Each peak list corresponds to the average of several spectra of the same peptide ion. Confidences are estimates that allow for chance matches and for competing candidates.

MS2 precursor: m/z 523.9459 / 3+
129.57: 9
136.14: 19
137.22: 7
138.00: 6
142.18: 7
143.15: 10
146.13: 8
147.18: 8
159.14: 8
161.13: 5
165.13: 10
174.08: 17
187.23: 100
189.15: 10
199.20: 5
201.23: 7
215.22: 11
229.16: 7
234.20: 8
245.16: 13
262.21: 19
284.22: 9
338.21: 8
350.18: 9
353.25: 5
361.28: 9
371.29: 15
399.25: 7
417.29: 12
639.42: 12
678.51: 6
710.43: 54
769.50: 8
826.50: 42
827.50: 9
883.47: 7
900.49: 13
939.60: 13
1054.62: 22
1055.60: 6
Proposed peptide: TISTIDLGGNNIHSK
Probability: 99%
PTMs: none | Calculated mass: 1568.8158 Da | Cleavages seen: 8 of 14
Fragment ions: 147.18 y1 | 187.23 a2 | 215.22 b2 | 234.20 y2 | 284.22 b3-H2O | 353.25 y3-H2O | 371.29 y3 | 678.51 y13^2+ | 769.50 y7 | 826.50 y8 | 827.50 y8 isotope | 939.60 y9 | 1054.62 y10 | 1055.60 y10 isotope

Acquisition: The material is from Zea mays. Fragmented by HCD. Low-resolution MS/MS; allow 0.5 m/z on fragment masses.